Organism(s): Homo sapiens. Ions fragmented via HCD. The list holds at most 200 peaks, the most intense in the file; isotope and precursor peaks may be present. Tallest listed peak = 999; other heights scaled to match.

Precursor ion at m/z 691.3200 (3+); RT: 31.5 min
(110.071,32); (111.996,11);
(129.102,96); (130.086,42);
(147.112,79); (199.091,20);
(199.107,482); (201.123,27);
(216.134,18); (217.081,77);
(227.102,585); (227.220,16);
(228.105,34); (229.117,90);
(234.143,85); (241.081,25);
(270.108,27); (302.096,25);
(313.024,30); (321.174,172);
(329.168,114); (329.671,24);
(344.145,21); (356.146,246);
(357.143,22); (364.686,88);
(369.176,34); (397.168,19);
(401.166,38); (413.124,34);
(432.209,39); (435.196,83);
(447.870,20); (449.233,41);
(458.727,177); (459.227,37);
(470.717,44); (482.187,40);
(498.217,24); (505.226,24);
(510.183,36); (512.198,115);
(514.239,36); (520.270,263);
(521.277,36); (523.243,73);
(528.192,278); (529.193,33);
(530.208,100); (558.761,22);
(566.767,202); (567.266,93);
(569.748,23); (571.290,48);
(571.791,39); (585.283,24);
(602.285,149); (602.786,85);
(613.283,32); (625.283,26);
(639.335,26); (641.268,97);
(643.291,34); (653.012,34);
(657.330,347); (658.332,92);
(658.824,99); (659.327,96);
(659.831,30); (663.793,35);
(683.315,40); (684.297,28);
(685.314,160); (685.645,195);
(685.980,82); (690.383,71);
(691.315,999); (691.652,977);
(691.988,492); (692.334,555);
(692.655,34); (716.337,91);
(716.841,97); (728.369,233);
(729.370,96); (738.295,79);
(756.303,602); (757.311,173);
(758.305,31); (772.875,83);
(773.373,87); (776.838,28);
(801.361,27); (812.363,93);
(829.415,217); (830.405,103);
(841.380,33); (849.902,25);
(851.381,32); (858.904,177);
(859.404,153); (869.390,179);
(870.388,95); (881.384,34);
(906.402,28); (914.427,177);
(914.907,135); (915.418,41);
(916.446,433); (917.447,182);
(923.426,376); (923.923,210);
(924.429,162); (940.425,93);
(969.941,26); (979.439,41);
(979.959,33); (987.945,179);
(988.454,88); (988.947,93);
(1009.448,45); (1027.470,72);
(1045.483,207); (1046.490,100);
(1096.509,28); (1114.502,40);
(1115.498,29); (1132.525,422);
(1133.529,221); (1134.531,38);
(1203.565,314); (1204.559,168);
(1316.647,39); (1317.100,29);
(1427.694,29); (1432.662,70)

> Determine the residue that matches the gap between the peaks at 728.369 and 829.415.
The gap is 101.046, which matches threonine (T), residue mass 101.048.

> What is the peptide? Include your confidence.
{"PEEGDLDLASESTAHAQSSK": "secure"}

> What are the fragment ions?
147.11: y1+
234.14: y2+
321.17: y3+
449.23: y4+
520.27: y5+
657.33: y6+
329.17: y6++
728.37: y7+
364.69: y7++
829.42: y8+
916.45: y9+
458.73: y9++
1045.48: y10+
523.24: y10++
1132.53: y11+
566.77: y11++
1203.57: y12+
602.29: y12++
1316.65: y13+
658.82: y13++
716.34: y14++
772.88: y15++
830.41: y16++
858.90: y17++
923.43: y18++
987.95: y19++
227.10: b2+
356.15: b3+
528.19: b5+
641.27: b6+
756.30: b7+
869.39: b8+
940.43: b9+
1027.47: b10+
776.84: b15++
812.36: b16++
129.10: y1-H2O+
130.09: y1-NH3+
216.13: y2-H2O+
432.21: y4-NH3+
514.24: y10-H2O++
1114.50: y11-H2O+
849.90: y17-H2O++
914.43: y18-H2O++
914.91: y18-NH3++
979.44: y19-NH3++
510.18: b5-H2O+
738.30: b7-H2O+
851.38: b8-H2O+
1009.45: b10-H2O+
199.11: a2+
613.28: a6+
685.31: parent-H2O+++
691.32: parent+++
201.12: int DL-CO
217.08: int SE
229.12: int DL
302.10: int EGD
344.15: int DLD
401.17: int GDLD
110.07: imm. H
228.11: b2+ iso1
329.67: y6++ iso1
459.23: y9++ iso1
521.28: y5+ iso1
529.19: b5+ iso1
567.27: y11++ iso1
602.79: y12++ iso1
658.33: y6+ iso1
659.33: y13++ iso1
659.83: y13++ iso2
685.65: parent-H2O+++ iso1
685.98: parent-H2O+++ iso2
691.65: parent+++ iso1
691.99: parent+++ iso2
716.84: y14++ iso1
729.37: y7+ iso1
757.31: b7+ iso1
773.37: y15++ iso1
859.40: y17++ iso1
870.39: b8+ iso1
917.45: y9+ iso1
923.92: y18++ iso1
924.43: y18++ iso2
988.45: y19++ iso1
1046.49: y10+ iso1
1115.50: y11-H2O+ iso1
1133.53: y11+ iso1
1134.53: y11+ iso2
1204.56: y12+ iso1

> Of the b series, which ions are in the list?
b2, b3, b5, b6, b7, b8, b9, b10, b15 and b16.